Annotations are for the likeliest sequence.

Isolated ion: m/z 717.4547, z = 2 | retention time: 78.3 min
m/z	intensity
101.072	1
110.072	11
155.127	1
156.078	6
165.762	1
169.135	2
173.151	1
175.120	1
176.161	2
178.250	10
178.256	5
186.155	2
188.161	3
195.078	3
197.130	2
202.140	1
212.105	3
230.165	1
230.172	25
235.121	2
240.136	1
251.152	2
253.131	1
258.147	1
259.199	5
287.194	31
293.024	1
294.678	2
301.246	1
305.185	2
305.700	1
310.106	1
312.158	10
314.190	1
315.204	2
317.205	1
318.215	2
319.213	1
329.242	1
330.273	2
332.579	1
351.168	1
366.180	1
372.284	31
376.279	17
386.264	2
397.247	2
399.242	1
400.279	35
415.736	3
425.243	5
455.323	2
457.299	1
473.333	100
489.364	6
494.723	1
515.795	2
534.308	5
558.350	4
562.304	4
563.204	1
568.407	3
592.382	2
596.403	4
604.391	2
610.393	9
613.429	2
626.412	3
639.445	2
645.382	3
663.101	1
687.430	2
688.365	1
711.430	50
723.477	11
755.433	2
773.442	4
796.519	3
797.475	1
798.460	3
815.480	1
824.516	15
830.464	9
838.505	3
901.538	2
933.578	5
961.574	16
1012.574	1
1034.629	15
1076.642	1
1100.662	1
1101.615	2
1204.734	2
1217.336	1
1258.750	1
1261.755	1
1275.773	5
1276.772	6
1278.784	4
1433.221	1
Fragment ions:
376.279 y1 +K(+229.16)
473.333 y2 +P
610.393 y3 +H
723.477 y4 +I
838.505 y5 +D
1034.629 y7 +PV
287.194 b1 +(+229.16)-G
400.279 b2 +I
596.403 b4 +PV
711.430 b5 +D
824.516 b6 +I
961.574 b7 +H
455.323 y2-H2O
592.382 y3-H2O
259.199 a1
372.284 a2
568.407 a4
796.519 a6
933.578 a7
169.135 PV-CO internal
197.130 PV internal
235.121 HP internal
251.152 IH internal
312.158 PVD internal
366.180 DIH internal
425.243 IPVD internal
562.304 PVDIH internal
110.072 Imm-H
230.172 tag ion
Peptide candidates:
  (+229.16)-GIPVDIHPK(+229.16) [very strong, 99%]
Elemental formula: C61[13C]8H114N14[15N]2O16; Theoretical neutral mass: 1432.8808 Da; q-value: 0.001; Protein match: DNA gyrase subunit B (gyrB, B8FXX0); Species: Desulfitobacterium hafniense; Observed mass: 1432.895 Da

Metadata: Organism of origin: Desulfitobacterium hafniense DCB-2. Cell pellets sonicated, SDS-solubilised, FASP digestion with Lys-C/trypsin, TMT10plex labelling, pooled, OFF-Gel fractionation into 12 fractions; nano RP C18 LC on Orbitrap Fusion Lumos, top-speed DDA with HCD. The sample: strain: DCB-2; material: cells; extract: OFF-Gel peptide fraction; fraction: 10. Proteins were digested with trypsin. Mass spectrometer Orbitrap Fusion Lumos, fragmentation HCD.